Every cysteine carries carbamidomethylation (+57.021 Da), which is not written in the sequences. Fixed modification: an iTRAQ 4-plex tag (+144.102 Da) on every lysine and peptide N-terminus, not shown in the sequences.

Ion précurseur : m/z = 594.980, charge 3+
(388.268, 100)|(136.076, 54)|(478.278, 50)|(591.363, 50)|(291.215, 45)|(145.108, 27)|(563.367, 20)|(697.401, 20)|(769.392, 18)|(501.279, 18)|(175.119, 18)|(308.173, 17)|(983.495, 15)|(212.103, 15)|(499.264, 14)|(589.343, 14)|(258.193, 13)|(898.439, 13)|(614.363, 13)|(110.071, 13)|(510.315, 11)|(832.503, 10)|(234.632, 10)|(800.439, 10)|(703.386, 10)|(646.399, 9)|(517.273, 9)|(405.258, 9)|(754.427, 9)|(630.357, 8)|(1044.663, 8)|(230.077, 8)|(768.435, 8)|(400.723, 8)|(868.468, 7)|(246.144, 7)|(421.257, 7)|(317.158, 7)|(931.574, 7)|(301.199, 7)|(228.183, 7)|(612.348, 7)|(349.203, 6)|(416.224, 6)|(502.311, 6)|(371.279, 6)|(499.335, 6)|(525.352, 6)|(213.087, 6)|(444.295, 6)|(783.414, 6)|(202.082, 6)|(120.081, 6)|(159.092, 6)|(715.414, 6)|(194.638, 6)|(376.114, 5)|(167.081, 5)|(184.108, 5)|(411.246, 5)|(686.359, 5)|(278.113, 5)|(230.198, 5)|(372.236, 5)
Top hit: YLGLYNDPNSNPK (99%)
Molecular formula: C75[13C]6H123N19[15N]2O24 | Calculated mass: 1781.9192 Da | Matched intensity: 61% | Organism: Mus musculus | Measured neutral mass: 1781.918 Da | Residues whose order the peaks leave open: none
Ion assignments:
ion	m/z
y2	388.268
immonium Y	136.076
b3	478.278
b4	591.363
y1	291.215
intact tag	145.108
a4	563.367
b1	308.173
b7	983.495
internal PN	212.103
y4	589.343
y7-NH3	898.439
y6	800.439
y5	703.386
b5	754.427
internal ND	230.077
y6++	400.723
b6	868.468
b2	421.257
y3	502.311
internal DP	213.087
y6-NH3	783.414
internal NS	202.082
y2++	194.638
internal PN-CO	184.108
y5-NH3	686.359
internal YN	278.113

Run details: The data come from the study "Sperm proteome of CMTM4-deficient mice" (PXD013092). The sample material stems from Mus musculus. Recorded for this sample: material: sperm; itraq mix: Cmtm4 knockout and wild type. Peptides were produced with trypsin as the protease. The instrument was Q Exactive.